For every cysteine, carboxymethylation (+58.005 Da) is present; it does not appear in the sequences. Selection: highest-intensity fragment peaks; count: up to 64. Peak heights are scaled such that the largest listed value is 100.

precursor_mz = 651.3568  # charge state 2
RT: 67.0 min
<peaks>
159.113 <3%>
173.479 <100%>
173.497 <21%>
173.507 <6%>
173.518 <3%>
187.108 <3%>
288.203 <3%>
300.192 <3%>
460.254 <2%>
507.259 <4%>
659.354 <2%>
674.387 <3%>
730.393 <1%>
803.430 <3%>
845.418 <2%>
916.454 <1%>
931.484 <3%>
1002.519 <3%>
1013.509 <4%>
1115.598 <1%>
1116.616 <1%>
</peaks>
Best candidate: SVLAQETLGDLR (confidence 99%)
Molecular formula: C55H96N16O20; Precursor error: +0.3 ppm; Intensity explained: 16%; Bond coverage: 7 of 11; Order not shown by the fragments: S1-V2, T7-L8, G9-D10, L11-R12
Peak assignments:
288.203 → y(2)
460.254 → y(4)
674.387 → y(6)
803.430 → y(7)
931.484 → y(8)
1002.519 → y(9)
1115.598 → y(10)
187.108 → b(2)
300.192 → b(3)
159.113 → a(2)

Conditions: The biological source of the sample is Sus scrofa. Conditions of this sample: material: vocal fold; treatment: native (not decellularized). Cleaved with trypsin. MS/MS acquired on Orbitrap Fusion.